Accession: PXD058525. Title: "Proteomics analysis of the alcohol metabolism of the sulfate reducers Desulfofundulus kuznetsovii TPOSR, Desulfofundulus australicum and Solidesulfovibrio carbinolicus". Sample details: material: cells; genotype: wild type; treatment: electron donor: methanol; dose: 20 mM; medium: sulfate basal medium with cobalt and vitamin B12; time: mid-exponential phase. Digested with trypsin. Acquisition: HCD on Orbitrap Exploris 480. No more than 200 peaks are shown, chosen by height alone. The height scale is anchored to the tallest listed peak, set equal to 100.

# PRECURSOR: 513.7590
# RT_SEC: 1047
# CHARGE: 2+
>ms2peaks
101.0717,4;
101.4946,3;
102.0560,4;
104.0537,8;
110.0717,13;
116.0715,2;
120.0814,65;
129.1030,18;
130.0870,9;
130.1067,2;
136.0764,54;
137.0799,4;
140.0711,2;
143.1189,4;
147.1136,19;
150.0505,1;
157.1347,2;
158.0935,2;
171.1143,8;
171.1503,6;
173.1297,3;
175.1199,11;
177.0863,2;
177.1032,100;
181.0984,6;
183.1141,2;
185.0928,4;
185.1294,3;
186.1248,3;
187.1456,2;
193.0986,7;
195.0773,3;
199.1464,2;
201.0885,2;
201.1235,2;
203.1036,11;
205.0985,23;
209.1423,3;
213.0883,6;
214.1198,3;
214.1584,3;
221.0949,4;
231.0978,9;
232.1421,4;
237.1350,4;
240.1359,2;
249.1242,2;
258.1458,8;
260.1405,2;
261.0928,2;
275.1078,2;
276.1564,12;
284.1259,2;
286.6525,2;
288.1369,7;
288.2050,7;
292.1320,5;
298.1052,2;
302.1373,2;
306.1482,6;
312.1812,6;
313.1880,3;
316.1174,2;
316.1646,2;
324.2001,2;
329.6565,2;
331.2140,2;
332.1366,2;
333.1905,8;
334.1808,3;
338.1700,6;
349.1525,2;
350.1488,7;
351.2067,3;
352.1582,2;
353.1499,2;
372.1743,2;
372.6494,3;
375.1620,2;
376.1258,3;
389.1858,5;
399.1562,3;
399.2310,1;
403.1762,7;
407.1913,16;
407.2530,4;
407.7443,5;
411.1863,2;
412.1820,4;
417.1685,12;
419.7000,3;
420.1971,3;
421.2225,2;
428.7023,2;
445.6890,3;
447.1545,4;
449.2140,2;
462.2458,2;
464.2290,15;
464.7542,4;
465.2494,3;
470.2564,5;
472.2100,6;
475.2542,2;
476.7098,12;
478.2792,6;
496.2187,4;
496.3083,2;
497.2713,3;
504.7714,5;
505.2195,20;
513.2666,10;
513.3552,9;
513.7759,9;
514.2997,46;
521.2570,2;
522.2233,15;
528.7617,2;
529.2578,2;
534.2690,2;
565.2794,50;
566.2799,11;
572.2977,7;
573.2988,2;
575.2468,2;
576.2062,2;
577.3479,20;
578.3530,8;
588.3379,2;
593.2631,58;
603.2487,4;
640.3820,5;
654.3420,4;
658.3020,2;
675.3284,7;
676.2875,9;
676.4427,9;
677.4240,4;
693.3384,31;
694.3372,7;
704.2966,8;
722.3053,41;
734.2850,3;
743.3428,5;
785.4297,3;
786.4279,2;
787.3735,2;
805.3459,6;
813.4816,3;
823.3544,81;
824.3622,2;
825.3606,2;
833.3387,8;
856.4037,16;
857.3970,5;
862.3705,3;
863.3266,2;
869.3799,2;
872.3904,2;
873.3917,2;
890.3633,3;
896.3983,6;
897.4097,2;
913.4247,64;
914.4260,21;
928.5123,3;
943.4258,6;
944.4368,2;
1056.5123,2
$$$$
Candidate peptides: {"IGYQTMTGR": 0.99}
Modified residues: none
Calculated mass: 1025.4964 Da
Bonds covered: 8 of 8
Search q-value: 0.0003
Measured neutral mass: 1025.503 Da
Residues whose order the peaks leave open: none
Ions assigned:
imm(Q)	101.0717
imm(M)	104.0537
imm(Y)	136.0764
imm(Y) M+1	137.0799
a2+	143.1189
y1-NH3+	158.0935
b2+	171.1143
y1+	175.1199
y2+	232.1421
b3-H2O+	316.1646
y3+	333.1905
b3+	334.1808
y6-H2O++	338.1700
internal GYQ	349.1525
y7-H2O++	419.7000
y7++	428.7023
y4+	464.2290
y5+	565.2794
y5+ M+1	566.2799
y6-H2O+	675.3284
y6+	693.3384
y6+ M+1	694.3372
y7+	856.4037
y8-NH3+	896.3983
y8-NH3+ M+1	897.4097
y8+	913.4247
y8+ M+1	914.4260
Likely also present: GFTEADMEK, 2+, precursor 514.23. Ions: y1+ 147.1136, b2+ 205.0985, y2+ 276.1564, b3+ 306.1482, y4+ 522.2233, y5+ 593.2631, y6+ 722.3053, y7+ 823.3544